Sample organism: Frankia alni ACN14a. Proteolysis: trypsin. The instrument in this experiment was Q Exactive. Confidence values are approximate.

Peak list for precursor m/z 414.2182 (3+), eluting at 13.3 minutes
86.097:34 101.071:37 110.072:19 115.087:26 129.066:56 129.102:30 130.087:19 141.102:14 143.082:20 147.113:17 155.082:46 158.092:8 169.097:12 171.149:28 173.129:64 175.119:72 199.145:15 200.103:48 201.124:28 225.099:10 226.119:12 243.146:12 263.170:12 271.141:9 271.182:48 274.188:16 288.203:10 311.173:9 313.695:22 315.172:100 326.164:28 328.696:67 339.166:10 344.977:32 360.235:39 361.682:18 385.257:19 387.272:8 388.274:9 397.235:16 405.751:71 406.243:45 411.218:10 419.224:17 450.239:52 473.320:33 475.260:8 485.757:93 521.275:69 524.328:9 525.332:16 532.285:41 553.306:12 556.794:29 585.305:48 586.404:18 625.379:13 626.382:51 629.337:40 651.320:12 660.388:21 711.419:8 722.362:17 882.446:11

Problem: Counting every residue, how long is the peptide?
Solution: Residues: 13.

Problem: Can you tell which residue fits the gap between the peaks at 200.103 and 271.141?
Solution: Here the gap is 71.038, a match for alanine (A) with its residue mass of 71.037.

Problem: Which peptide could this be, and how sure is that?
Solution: AGAAAGADDRPLR
Match confidence: confident, 99%

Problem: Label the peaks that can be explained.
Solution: 485.757 = y9^2+, 175.119 = y1, 521.275 = y10^2+, 328.696 = y5^2+, 129.066 = b2, 450.239 = y8^2+, 271.182 = y4^2+, 200.103 = b3, 585.305 = y12^2+, 101.071 = a2, 86.097 = imm L/I, 556.794 = y11^2+, 385.257 = y3, 243.146 = a4, 882.446 = y8-17, 288.203 = y2, 271.141 = b4, 524.328 = y4-17, 158.092 = y1-17

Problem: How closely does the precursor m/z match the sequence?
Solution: Error +0.6 ppm vs. calculated m/z 414.2179.

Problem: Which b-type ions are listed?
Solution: b2, b3 and b4.

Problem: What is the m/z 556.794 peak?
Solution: mz=556.794; ion=y11^2+; description=the last 11 residues (AAAGADDRPLR), charge 2+

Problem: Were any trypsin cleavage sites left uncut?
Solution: Count: 0.